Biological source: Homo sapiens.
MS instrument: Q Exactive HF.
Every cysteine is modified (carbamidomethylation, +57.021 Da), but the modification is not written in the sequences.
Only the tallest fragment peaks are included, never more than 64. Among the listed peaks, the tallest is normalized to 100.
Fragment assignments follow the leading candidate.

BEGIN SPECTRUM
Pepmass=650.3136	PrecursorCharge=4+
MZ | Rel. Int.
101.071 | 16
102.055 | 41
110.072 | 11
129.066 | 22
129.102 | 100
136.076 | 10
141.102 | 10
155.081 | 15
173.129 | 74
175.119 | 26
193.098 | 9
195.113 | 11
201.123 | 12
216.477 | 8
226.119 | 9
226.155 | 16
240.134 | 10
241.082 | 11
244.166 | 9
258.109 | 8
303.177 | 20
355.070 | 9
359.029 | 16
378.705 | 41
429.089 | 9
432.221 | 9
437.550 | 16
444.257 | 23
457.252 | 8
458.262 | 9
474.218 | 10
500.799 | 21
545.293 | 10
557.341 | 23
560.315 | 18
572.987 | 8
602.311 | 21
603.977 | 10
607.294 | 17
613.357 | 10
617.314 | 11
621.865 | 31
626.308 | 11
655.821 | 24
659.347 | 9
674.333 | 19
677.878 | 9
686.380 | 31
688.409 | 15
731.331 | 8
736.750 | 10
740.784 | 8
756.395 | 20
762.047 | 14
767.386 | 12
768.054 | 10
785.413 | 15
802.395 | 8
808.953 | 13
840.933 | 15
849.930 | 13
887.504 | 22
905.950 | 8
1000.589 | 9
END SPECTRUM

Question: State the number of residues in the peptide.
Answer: The peptide has 21 residues.

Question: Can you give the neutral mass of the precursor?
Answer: From (m/z − 1.00728) × 4 we get 2597.225 Da.

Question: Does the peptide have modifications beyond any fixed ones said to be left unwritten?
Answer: Yes, the following: phosphorylation on S9.

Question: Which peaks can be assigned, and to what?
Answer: {"101.071": "imm. Q", "102.055": "imm. E", "173.129": "a2", "175.119": "y1", "201.123": "b2", "303.177": "y2", "432.221": "y3", "444.257": "y7++", "458.262": "b4", "474.218": "internal KESE", "500.799": "y8++", "545.293": "b5", "557.341": "y9++", "560.315": "y4", "621.865": "y10++", "674.333": "b6", "686.380": "y11++", "688.409": "y5", "785.413": "y13-H3PO4++", "802.395": "b7", "849.930": "y14-H3PO4++", "887.504": "y7", "1000.589": "y8"}

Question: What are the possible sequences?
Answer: SLKESEQES[Phospho]EEEILAQKKEQR (99%)